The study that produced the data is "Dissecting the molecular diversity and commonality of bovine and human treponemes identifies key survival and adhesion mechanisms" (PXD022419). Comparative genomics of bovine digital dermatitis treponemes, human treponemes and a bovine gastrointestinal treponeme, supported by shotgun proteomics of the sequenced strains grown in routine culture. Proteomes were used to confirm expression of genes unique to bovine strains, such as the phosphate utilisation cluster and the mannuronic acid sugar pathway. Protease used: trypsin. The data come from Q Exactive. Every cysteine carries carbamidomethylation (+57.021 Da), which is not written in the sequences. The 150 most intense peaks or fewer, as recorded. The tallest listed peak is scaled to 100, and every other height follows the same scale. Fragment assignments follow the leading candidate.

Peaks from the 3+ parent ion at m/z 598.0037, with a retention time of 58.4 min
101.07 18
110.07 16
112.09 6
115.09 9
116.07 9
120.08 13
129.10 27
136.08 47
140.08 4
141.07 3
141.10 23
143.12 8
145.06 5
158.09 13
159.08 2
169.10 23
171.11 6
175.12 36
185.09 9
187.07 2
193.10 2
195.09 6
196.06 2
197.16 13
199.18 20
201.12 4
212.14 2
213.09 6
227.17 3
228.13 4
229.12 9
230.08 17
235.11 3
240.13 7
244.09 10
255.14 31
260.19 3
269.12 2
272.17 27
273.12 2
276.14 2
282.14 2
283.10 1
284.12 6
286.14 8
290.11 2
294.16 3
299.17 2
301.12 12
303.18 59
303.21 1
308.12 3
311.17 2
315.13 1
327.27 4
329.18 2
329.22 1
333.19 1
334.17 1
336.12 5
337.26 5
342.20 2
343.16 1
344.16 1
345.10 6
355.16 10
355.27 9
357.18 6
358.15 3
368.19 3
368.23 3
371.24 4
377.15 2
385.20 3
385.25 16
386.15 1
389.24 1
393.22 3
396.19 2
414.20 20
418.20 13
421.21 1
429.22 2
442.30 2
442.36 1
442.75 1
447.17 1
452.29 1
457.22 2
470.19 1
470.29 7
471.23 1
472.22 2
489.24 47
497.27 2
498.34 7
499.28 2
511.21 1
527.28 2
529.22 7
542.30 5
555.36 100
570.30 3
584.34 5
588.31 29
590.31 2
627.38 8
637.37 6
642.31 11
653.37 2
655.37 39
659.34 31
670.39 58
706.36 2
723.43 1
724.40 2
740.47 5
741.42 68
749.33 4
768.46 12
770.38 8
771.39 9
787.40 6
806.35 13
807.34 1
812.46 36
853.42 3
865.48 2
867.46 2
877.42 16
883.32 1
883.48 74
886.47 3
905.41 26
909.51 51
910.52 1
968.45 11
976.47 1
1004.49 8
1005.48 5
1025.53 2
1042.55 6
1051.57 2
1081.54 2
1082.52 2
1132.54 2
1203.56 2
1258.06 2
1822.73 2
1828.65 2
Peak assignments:
* 112.09 = Imm-R-17
* 141.10 = int PA-28
* 143.12 = int GL-28
* 158.09 = y1-17
* 159.08 = int AD-28
* 169.10 = int PA
* 171.11 = int GL
* 175.12 = y1
* 185.09 = int DP-28
* 187.07 = int AD
* 199.18 = int IL-28
* 201.12 = int LN(deam)-28
* 213.09 = int DP
* 227.17 = int IL
* 229.12 = int LN(deam)
* 230.08 = int N(deam)GG
* 240.13 = int PAA
* 244.09 = int ADG
* 255.14 = y2-17
* 272.17 = y2
* 284.12 = int DPA
* 299.17 = int GGAI
* 315.13 = int AADG
* 327.27 = a3
* 337.26 = b3-18
* 342.20 = int ILN(deam)
* 355.16 = int DPAA
* 355.27 = b3
* 357.18 = int GAID
* 368.23 = y3-17
* 385.25 = y3
* 442.30 = a4
* 452.29 = b4-18
* 470.29 = b4
* 498.34 = y4
* 555.36 = y5
* 584.34 = b6
* 627.38 = a7
* 637.37 = b7-18
* 655.37 = b7
* 670.39 = y6
* 724.40 = y7-17
* 740.47 = a8
* 741.42 = y7
* 768.46 = b8
* 812.46 = y8
* 865.48 = b9-18
* 883.48 = b9
* 909.51 = y9
* 910.52 = y9 isotope
* 1051.57 = b11
Peptide: KILN(deam)GGAIDPAADGLLPR
Confidence: 99%
Calculated monoisotopic mass: 1790.9890 Da
Matched intensity: 55%